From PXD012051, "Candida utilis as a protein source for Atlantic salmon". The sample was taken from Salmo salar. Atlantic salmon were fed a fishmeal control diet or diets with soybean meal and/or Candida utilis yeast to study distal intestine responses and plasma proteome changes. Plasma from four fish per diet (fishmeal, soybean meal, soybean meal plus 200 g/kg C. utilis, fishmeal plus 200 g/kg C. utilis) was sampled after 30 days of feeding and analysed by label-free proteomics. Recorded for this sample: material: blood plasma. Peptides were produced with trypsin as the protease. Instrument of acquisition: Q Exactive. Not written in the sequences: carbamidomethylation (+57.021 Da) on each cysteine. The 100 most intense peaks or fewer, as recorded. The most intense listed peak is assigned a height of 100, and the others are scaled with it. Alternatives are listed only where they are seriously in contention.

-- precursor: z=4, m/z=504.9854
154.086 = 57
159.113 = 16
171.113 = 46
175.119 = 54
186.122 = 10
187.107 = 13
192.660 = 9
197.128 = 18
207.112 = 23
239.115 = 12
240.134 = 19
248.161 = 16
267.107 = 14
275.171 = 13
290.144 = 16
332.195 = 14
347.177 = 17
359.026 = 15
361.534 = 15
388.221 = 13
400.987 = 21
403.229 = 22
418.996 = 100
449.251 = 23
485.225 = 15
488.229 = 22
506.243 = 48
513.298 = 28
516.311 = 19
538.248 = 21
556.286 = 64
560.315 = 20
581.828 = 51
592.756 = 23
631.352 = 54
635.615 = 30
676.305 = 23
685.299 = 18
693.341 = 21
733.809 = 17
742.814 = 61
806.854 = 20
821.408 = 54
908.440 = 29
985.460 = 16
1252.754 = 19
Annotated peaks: 275.171 y2 +QK, 332.195 y3 +G, 556.286 y5 +HS, 693.341 y6 +H, 347.177 y6^2, 592.756 y11^2, 685.299 y14^2 +GGA, 742.814 y15^2 +D, 806.854 y16^2 +K, 538.248 y16^3, 171.113 b2 +LG, 676.305 y6-NH3, 733.809 y15-H2O^2, 240.134 b3-H2O
Candidates, best first: {"LGSFKDGGAGDSMTHHSGQK": "90%"}
Modifications: none | Molecular formula: C83H129N27O30S | Calculated monoisotopic mass: 2015.9119 Da | Precursor mass error: +0.3 ppm | Backbone bonds with an ion: 9 of 19